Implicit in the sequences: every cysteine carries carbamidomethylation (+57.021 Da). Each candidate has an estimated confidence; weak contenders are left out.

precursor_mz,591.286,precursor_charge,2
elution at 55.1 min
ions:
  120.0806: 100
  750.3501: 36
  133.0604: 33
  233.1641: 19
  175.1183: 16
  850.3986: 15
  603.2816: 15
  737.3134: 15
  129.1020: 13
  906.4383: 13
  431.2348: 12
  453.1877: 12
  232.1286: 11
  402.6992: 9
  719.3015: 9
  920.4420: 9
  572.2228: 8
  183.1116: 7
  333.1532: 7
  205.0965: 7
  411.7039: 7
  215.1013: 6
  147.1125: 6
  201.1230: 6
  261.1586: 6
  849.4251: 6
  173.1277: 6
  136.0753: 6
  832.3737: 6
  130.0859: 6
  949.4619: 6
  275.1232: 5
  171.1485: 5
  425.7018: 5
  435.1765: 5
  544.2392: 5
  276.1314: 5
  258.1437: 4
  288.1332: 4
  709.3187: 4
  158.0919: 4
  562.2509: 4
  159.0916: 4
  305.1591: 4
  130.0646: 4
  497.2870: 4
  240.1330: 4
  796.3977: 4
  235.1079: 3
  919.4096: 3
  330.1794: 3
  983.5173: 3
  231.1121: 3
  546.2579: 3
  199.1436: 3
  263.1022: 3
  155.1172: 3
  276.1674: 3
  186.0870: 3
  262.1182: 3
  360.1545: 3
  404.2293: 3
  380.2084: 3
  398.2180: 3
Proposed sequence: GAFGVFGDNAAR
Reliability: 99%
Also possible: -
PTMs: none
Calculated mass: 1180.5625 Da
Precursor neutral mass: 1180.557 Da
Order not fixed by the main ion series: G1-F3, N9-A11
Peaks accounted for: {"175.12": "y1", "431.23": "y4", "546.26": "y5", "603.28": "y6", "750.35": "y7", "849.43": "y8", "906.44": "y9", "276.13": "b3", "333.15": "b4", "158.09": "y1-17", "305.16": "a4", "120.08": "imm(F)"}

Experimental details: This sample is of Mus musculus origin. Conditions of this sample: material: male germ cells; fraction: fraction 3. The proteins underwent trypsin digestion. Fragmentation was carried out by HCD, with Q Exactive HF as the instrument.